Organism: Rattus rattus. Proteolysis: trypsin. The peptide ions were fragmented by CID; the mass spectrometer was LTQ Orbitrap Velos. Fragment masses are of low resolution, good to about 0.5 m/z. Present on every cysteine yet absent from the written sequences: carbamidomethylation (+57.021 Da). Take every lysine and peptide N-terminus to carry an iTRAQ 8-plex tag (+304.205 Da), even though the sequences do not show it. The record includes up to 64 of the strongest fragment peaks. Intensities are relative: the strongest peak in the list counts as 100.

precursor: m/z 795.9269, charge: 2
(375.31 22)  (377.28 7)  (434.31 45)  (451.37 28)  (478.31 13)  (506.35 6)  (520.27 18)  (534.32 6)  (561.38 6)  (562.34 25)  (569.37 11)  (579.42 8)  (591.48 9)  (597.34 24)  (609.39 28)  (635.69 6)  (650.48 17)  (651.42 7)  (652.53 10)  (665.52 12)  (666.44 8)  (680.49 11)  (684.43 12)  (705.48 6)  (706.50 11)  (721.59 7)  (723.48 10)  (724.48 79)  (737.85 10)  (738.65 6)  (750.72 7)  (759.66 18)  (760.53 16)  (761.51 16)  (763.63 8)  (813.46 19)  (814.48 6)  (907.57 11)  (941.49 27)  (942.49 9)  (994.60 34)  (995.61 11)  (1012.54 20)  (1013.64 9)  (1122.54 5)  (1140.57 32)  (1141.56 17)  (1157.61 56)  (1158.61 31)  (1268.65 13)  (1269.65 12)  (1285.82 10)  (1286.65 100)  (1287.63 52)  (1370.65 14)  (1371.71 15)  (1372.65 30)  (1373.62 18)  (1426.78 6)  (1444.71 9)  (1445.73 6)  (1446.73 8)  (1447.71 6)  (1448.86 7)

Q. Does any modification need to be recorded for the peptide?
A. No reportable modification.

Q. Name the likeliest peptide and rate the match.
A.
1. EYSEQAQK | 0.99

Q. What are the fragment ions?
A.
- b1, 434.31
- y1, 451.37
- y2-H2O, 561.38
- y2-NH3, 562.34
- a2, 569.37
- b2, 597.34
- y3, 650.48
- y3 isotope, 651.42
- b3, 684.43
- b4, 813.46
- b4 isotope, 814.48
- y5, 907.57
- b5, 941.49
- b5 isotope, 942.49
- y6, 994.60
- y6 isotope, 995.61
- b6, 1012.54
- b6 isotope, 1013.64
- b7-H2O, 1122.54
- b7, 1140.57
- b7 isotope, 1141.56
- y7, 1157.61
- y7 isotope, 1158.61

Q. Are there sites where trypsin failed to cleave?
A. The peptide contains none.